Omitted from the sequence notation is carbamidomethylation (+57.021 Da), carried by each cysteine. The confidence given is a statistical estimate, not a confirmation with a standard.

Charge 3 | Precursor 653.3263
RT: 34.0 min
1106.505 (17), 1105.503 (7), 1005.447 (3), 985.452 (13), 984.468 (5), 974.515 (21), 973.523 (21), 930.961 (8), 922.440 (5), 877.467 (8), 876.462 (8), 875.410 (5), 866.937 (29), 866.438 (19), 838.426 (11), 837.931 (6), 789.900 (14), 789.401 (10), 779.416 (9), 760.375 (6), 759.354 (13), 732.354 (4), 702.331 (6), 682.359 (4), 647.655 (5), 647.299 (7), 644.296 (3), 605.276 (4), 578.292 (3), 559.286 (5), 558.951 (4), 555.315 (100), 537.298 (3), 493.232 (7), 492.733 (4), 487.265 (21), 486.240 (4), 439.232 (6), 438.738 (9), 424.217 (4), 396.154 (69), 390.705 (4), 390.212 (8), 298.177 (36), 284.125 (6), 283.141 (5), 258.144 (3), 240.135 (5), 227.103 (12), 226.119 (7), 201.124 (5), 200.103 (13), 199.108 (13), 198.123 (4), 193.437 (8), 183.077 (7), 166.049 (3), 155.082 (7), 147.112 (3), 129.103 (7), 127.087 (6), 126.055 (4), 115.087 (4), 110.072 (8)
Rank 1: PQ(+0.98)GPPQQGGHPPPPQGRPQ [low]; else PQGPPQ(+0.98)QGGHPPPPQGRPQ [very low]; else PQGPPQQ(+0.98)GGHPPPPQGRPQ [very low]
The peaks do not settle the modification site.
Protein match: Salivary acidic proline-rich phosphoprotein 1/2 (PRH1, P02810)
Protein positions: 91-109
Protein's organism: Homo sapiens
Ion assignments, assuming the first:
1106.505 (17) = none, 1105.503 (7) = none, 1005.447 (3) = none, 985.452 (13) = b10, 984.468 (5) = none, 974.515 (21) = none, 973.523 (21) = y9, 930.961 (8) = y18(2+), 922.440 (5) = y18-NH3(2+), 877.467 (8) = y8 isotope, 876.462 (8) = y8, 875.410 (5) = none, 866.937 (29) = y17(2+) isotope, 866.438 (19) = y17(2+), 838.426 (11) = y16(2+) isotope, 837.931 (6) = y16(2+), 789.900 (14) = y15(2+) isotope, 789.401 (10) = y15(2+), 779.416 (9) = y7, 760.375 (6) = none, 759.354 (13) = none, 732.354 (4) = none, 702.331 (6) = none, 682.359 (4) = y6, 647.655 (5) = precursor-NH3(3+), 647.299 (7) = none, 644.296 (3) = none, 605.276 (4) = int PQQGGH, 578.292 (3) = none, 559.286 (5) = y16(3+) isotope, 558.951 (4) = y16(3+), 555.315 (100) = none, 537.298 (3) = none, 493.232 (7) = b10(2+), 492.733 (4) = none, 487.265 (21) = y9(2+), 486.240 (4) = none, 439.232 (6) = none, 438.738 (9) = y8(2+), 424.217 (4) = none, 396.154 (69) = none, 390.705 (4) = none, 390.212 (8) = y7(2+), 298.177 (36) = none, 284.125 (6) = b3, 283.141 (5) = int PQG, 258.144 (3) = none, 240.135 (5) = none, 227.103 (12) = b2, 226.119 (7) = y2-H2O, 201.124 (5) = none, 200.103 (13) = none, 199.108 (13) = a2, 198.123 (4) = none, 193.437 (8) = none, 183.077 (7) = none, 166.049 (3) = none, 155.082 (7) = none, 147.112 (3) = none, 129.103 (7) = none, 127.087 (6) = none, 126.055 (4) = none, 115.087 (4) = none, 110.072 (8) = H immonium

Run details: The material is from Homo sapiens. Experimental condition: material: saliva; clinical group: healthy; fraction: 2. The experiment used HCD for fragmentation.